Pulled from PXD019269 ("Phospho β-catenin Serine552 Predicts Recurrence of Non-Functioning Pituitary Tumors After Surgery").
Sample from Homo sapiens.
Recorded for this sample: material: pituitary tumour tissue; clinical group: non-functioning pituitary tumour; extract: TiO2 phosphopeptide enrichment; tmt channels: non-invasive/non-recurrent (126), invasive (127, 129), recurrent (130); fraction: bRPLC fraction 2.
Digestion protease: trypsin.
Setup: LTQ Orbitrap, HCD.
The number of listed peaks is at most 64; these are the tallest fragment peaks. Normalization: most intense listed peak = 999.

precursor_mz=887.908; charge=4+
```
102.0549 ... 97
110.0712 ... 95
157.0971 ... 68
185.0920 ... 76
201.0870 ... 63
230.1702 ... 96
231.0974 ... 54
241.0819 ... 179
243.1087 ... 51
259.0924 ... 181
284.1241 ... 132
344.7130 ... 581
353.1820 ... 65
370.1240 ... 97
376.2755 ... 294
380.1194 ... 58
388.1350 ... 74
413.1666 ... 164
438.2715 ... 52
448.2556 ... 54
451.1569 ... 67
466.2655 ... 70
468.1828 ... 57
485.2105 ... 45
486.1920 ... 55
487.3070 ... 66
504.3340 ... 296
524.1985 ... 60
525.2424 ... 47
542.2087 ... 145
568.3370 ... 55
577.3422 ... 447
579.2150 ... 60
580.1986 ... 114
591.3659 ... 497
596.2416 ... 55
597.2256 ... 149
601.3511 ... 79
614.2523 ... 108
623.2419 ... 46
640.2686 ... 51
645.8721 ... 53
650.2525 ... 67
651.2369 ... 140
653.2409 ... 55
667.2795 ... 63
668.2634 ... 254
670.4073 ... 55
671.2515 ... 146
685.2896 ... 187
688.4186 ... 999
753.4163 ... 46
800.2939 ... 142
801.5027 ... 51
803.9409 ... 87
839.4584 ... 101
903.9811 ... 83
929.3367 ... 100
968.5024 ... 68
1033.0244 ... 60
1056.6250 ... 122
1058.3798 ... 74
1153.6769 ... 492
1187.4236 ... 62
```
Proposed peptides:
1) AEGNNQAPGEEEEEEEEATNTHPPASLPSQK[+229.1629]: 99%
Mods: a TMT 6/10/11-plex tag on K31; Molecular formula: C143[13C]4H227N40[15N]O61; Intensity explained: 84%; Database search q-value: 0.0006; Protein: Chromogranin-A (CHGA, P10645); Position in protein: 163-193; Observed mass: 3547.603 Da
What each peak is: immonium E (102.0549); immonium H (110.0712); int PS-CO (157.0971); int PS (185.0920); b(2) (201.0870); cleaved tag (230.1702); int EE-CO (231.0974); int EE-H2O (241.0819); int NQ (243.1087); int EE (259.0924); int PGE (284.1241); y(4) 2+ (344.7130); int PPAS (353.1820); int EEE-H2O (370.1240); y(1) (376.2755); int EEE (388.1350); int PGEE (413.1666); int PPASL (466.2655); b(5)-H2O (468.1828); b(5) (486.1920); y(2)-NH3 (487.3070); y(2) (504.3340); int PGEEE (542.2087); y(9)-H2O 2+ (568.3370); y(9) 2+ (577.3422); y(3) (591.3659); b(6)-H2O (596.2416); b(6)-NH3 (597.2256); b(6) (614.2523); y(10) 2+ (645.8721); b(7)-H2O (667.2795); b(7)-NH3 (668.2634); y(4)-H2O (670.4073); int PGEEEE (671.2515); b(7) (685.2896); y(4) (688.4186); y(12) 2+ (753.4163); y(5) (801.5027); y(13) 2+ (803.9409); y(14) 2+ (839.4584); y(15) 2+ (903.9811); y(16) 2+ (968.5024); y(17) 2+ (1033.0244); y(8) (1056.6250); y(9) (1153.6769)